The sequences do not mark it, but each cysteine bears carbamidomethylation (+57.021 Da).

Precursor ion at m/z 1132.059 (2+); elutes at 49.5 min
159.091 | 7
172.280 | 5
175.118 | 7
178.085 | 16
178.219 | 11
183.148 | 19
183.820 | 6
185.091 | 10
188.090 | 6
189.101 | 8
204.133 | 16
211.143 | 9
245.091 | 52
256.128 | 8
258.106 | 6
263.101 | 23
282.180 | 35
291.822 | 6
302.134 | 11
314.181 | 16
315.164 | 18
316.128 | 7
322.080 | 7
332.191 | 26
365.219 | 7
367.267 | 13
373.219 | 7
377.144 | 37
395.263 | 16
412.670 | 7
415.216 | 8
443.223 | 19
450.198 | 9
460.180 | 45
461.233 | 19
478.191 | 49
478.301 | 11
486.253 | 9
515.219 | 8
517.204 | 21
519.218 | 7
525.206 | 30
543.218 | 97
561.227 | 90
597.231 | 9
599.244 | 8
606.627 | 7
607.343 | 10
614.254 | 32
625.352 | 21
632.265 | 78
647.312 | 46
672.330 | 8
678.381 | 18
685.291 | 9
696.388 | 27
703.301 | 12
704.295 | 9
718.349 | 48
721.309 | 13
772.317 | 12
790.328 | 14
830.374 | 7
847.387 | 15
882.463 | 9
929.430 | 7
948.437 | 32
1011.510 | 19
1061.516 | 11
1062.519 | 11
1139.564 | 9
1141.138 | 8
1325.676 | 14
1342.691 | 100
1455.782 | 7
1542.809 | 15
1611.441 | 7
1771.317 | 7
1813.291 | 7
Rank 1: (ac)-YGNTTAASIPIALTEAWEQGK
Chance of being right: 90%
Alternatives: nothing close
Mods: acetylation on the N-terminus
Elemental formula: C101H155N25O34
Calculated monoisotopic mass: 2262.1168 Da
Intensity explained: 66%
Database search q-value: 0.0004
Source protein: Beta-ketoacyl-[acyl-carrier-protein] synthase III (fabH, A5FNC5)
Protein positions: 290-310
Species: Flavobacterium johnsoniae
Peak labels:
- y2, 204.133
- y3, 332.191
- y4, 461.233
- y5, 647.312
- y6, 718.349
- y7, 847.387
- y8, 948.437
- y9, 1061.516
- y12, 1342.691
- y13, 1455.782
- y14, 1542.809
- b2, 263.101
- b3, 377.144
- b4, 478.191
- b7, 721.309
- y3-H2O, 314.181
- y3-NH3, 315.164
- y4-H2O, 443.223
- y12-NH3, 1325.676
- b2-H2O, 245.091
- b4-H2O, 460.180
- b5-H2O, 561.227
- b6-H2O, 632.265
- b7-H2O, 703.301
- b8-H2O, 790.328
- a1, 178.085
- a4, 450.198
- int. IP-CO, 183.148
- int. IP, 211.143
- int. EQ, 258.106
- int. PIA, 282.180
- int. TEA, 302.134
- int. WE, 316.128
- int. IPIA, 395.263
- int. ALTE, 415.216
- int. AWEQ, 515.219
- int. PIALTE, 625.352
- W immonium, 159.091
- y9 13C, 1062.519

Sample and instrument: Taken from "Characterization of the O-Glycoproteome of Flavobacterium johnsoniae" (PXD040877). In terms of species, the sample is from Flavobacterium johnsoniae UW101. Recorded for this sample: strain: UW101; material: soluble fraction; extract: SDS-PAGE gel bands, trypsin digest. Digestion was done with trypsin. The instrument in this experiment was Orbitrap Fusion Lumos.